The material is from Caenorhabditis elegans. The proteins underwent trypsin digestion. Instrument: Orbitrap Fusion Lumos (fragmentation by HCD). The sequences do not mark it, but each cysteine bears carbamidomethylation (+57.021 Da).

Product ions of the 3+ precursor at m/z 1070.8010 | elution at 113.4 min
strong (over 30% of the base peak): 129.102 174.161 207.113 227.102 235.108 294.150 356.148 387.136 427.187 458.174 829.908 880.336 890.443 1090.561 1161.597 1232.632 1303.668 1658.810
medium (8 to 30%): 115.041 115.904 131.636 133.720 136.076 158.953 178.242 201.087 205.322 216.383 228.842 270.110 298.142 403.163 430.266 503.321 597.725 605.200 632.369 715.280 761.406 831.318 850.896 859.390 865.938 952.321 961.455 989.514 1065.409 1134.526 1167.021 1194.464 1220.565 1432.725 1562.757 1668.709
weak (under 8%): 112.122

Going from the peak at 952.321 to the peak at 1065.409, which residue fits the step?
Spacing 113.088 -> leucine or isoleucine (L/I), residue mass 113.084.

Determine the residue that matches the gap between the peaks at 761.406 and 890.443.
Delta = 129.037; match: glutamate (E) (residue mass 129.043).

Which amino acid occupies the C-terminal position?
Lysine (K)

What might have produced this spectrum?
1. YAEDGGDDELEASEAPEEAAATVEEEEVKK [secure, 99%]

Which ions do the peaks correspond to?
503.32 = y4, 632.37 = y5, 761.41 = y6, 890.44 = y7, 989.51 = y8, 1090.56 = y9, 1161.60 = y10, 1232.63 = y11, 1303.67 = y12, 1432.73 = y13, 1658.81 = y15, 829.91 = y15(2+), 235.11 = b2, 952.32 = b9, 1065.41 = b10, 1194.46 = b11, 129.10 = y1-18, 207.11 = a2, 201.09 = internal AE, 227.10 = internal PE, 298.14 = internal EAP, 356.15 = internal PEE, 136.08 = imm(Y)

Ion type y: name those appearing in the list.
y4, y5, y6, y7, y8, y9, y10, y11, y12, y13 and y15.

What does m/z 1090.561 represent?
Peak at m/z 1090.561, assigned y9: the last 9 residues (TVEEEEVKK), charge 1+.

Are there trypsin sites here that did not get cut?
Yes, 1: after K29.

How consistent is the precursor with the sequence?
By calculation the m/z is 1070.8038, which means an error of -2.6 ppm.